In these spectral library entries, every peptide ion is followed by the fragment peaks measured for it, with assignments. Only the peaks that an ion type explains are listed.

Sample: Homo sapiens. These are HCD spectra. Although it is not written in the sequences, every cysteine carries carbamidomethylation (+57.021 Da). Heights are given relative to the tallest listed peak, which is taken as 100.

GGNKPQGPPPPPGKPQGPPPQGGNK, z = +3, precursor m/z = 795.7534
BEGIN PEAKS
129.102 = 100.0 "y1-H2O"
147.113 = 6.7 "y1"
243.146 = 12.6 "y2-H2O"
244.130 = 13.3 "y2-NH3"
252.135 = 8.2 "y5²⁺"
283.140 = 35.4 "b6-NH3²⁺"
283.177 = 19.5 "int PGK"
339.178 = 7.4 "b4-H2O"
340.162 = 26.3 "b4-NH3"
349.188 = 6.2 "y7²⁺"
357.189 = 10.5 "b4"
360.178 = 6.6 "b8-NH3²⁺"
368.691 = 10.6 "b8²⁺"
375.199 = 9.6 "y4"
380.193 = 10.0 "int PQGP"
380.229 = 30.7 "int PPGK"
408.703 = 21.4 "b9-NH3²⁺"
417.217 = 17.2 "b9²⁺"
465.744 = 7.4 "b10²⁺"
477.246 = 7.5 "int PQGPP"
477.283 = 23.6 "int PPPGK"
538.778 = 31.1 "y11²⁺"
574.338 = 12.5 "int PPPPGK"
582.300 = 15.0 "b6"
600.311 = 8.2 "y6"
639.321 = 22.5 "b7"
655.350 = 6.6 "b14²⁺"
655.854 = 7.2 "b14²⁺+i"
679.862 = 8.5 "y14²⁺"
697.361 = 12.2 "y7"
728.391 = 21.6 "y15²⁺"
736.375 = 8.7 "b8"
767.909 = 6.1 "b16²⁺"
768.410 = 7.3 "y16-NH3²⁺"
776.914 = 23.9 "y16²⁺"
790.077 = 9.7 "p-NH3³⁺"
790.414 = 19.4 "p-NH3³⁺+i"
825.441 = 34.5 "y17²⁺"
833.424 = 16.0 "b9"
851.438 = 40.8 "y9"
873.969 = 23.2 "y18²⁺"
893.972 = 6.8 "y19-NH3²⁺"
902.479 = 17.5 "y19²⁺"
902.980 = 23.0 "y19²⁺+i"
930.484 = 13.5 "b10"
962.470 = 7.7 "y10-NH3"
1006.525 = 11.0 "y21-NH3²⁺"
1015.033 = 66.3 "y21²⁺"
1027.531 = 9.6 "b11"
1076.549 = 81.8 "y11"
1120.080 = 6.3 "b24²⁺"
1181.606 = 9.2 "b13"
1261.666 = 7.9 "y13"
1309.703 = 24.9 "b14"
1358.720 = 28.0 "y14"
1455.776 = 20.9 "y15"
1552.823 = 14.9 "y16"
1649.870 = 6.5 "y17"
END PEAKS
Match confidence: 99%

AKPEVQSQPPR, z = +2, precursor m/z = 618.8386
BEGIN PEAKS
175.119 = 24.8 "y1"
200.140 = 12.9 "b2"
272.172 = 5.8 "y2"
326.170 = 21.9 "int PEV"
352.198 = 11.8 "y3-NH3"
369.224 = 33.1 "y3"
497.285 = 6.2 "y4"
510.267 = 7.9 "y9-H2O²⁺"
519.271 = 53.4 "y9²⁺"
583.319 = 6.5 "y10²⁺"
584.314 = 35.2 "y5"
712.373 = 39.8 "y6"
811.441 = 65.1 "y7"
940.485 = 23.7 "y8"
1037.537 = 100.0 "y9"
END PEAKS
Match confidence: 99%

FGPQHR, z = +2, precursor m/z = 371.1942
BEGIN PEAKS
110.072 = 8.6 "imm(H)"
112.088 = 2.1 "imm(R-NH3)"
120.081 = 100.0 "imm(F)"
127.087 = 8.9 "int GP-CO"
155.082 = 5.2 "int GP"
157.109 = 2.5 "y1-H2O"
158.093 = 3.7 "y1-NH3"
175.120 = 51.3 "y1"
177.103 = 18.8 "a2"
198.124 = 3.2 "int PQ-CO"
205.098 = 12.4 "b2"
226.119 = 13.2 "int PQ"
260.636 = 4.0 "y4-NH3²⁺"
266.126 = 1.7 "int QH"
269.149 = 66.9 "y4²⁺"
283.141 = 1.8 "int GPQ"
289.147 = 3.5 "y5-NH3²⁺"
294.169 = 7.0 "y2-H2O"
295.151 = 6.2 "y2-NH3"
297.660 = 53.8 "y5²⁺"
312.179 = 48.6 "y2"
362.193 = 2.1 "p-H2O²⁺"
362.681 = 2.2 "p-NH3²⁺"
363.178 = 7.1 "int PQH"
420.200 = 3.6 "int GPQH"
422.227 = 8.0 "y3-H2O"
423.211 = 14.1 "y3-NH3"
440.238 = 52.4 "y3"
519.280 = 1.6 "y4-H2O"
520.265 = 4.8 "y4-NH3"
537.291 = 66.0 "y4"
567.270 = 1.1 "b5"
577.287 = 6.4 "y5-NH3"
594.313 = 64.4 "y5"
END PEAKS
Match confidence: 98%